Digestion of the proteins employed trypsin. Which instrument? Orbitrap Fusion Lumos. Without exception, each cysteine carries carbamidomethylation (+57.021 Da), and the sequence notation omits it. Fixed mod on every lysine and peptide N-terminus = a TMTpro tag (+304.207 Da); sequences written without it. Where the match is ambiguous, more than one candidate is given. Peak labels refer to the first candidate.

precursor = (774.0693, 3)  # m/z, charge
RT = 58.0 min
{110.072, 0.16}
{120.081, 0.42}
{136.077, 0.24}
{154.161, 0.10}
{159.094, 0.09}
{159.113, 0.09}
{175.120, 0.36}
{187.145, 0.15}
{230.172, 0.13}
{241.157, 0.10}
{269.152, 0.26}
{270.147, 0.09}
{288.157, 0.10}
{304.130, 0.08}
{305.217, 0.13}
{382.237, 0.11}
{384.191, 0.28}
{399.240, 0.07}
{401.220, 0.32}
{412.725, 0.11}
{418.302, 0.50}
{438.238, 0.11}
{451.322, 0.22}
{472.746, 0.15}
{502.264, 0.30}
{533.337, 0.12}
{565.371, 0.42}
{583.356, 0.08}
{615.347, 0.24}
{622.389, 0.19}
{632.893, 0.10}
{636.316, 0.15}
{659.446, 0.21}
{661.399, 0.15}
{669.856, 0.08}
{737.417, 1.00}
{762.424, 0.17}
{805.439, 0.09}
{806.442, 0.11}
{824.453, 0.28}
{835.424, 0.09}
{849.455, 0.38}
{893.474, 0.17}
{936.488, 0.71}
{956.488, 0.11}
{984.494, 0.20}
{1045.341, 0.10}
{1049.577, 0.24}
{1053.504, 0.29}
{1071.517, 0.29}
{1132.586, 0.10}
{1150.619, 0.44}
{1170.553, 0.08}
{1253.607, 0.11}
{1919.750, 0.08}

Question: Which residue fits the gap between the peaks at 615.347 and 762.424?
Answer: The interval measures 147.077 and matches phenylalanine (F), residue mass 147.068.

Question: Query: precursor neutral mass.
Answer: Take the m/z, subtract 1.00728, multiply what remains by 3, and you get 2319.186 Da.

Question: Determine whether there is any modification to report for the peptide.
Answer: No, none.

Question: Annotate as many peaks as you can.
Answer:
737.417: b4
936.488: y8
418.302: b1
1150.619: y10
565.371: b2
120.081: Imm-F
849.455: y7
175.120: y1
401.220: y3
502.264: y4
1071.517: b7
1053.504: b7-H2O
824.453: b5
384.191: y3-NH3
1049.577: y9
615.347: y5
984.494: b6
622.389: b3
762.424: y6
305.217: intact tag
956.488: a6
1253.607: b9-H2O
806.442: b5-H2O
1132.586: y10-H2O
288.157: SVT internal
270.147: SVT-H2O internal

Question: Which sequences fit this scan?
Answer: LFGDSCSVTLSSFLTPER (confidence 99%)

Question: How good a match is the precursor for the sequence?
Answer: Since the calculated m/z is 774.0653, the error works out to +5.1 ppm.

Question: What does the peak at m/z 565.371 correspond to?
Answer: m/z 565.371 is labelled b2, which refers to the first 2 residues (LF), charge 1+.